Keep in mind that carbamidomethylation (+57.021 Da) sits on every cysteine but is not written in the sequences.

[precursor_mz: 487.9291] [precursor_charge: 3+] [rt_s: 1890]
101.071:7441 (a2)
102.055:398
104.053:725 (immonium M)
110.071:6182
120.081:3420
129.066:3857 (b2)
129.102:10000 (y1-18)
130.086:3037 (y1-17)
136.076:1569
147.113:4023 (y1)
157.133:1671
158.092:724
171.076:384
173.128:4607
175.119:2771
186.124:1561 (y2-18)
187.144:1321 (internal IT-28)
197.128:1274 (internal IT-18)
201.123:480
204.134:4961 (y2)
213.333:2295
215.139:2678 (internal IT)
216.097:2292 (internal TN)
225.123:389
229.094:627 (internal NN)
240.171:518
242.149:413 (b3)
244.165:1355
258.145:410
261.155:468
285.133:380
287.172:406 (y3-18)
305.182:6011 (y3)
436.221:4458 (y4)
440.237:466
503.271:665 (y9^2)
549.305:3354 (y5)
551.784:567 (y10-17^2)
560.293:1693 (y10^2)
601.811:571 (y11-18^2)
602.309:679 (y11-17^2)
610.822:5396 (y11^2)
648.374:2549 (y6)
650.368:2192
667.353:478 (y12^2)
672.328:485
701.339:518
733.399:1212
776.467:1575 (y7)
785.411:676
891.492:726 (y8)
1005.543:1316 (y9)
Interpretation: GAITNNDKVIMTGK 99%
Modifications: none
Formula: C61H108N18O21S
Precursor mass error: -0.2 ppm
Share of listed intensity explained: 69%
Cleavages seen: 12 of 13
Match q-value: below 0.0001
From protein: Acetyl-CoA hydrolase (DPMN_118907, A0A9D4GI90)
Protein positions: 287-300
Neutral mass: 1460.765 Da
Order not fixed by the main ion series: G1-A2

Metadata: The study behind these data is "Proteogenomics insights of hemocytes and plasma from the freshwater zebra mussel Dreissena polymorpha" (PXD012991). The specimen is from Dreissena polymorpha. Digestion of the proteins employed trypsin. Acquisition was done on Q Exactive.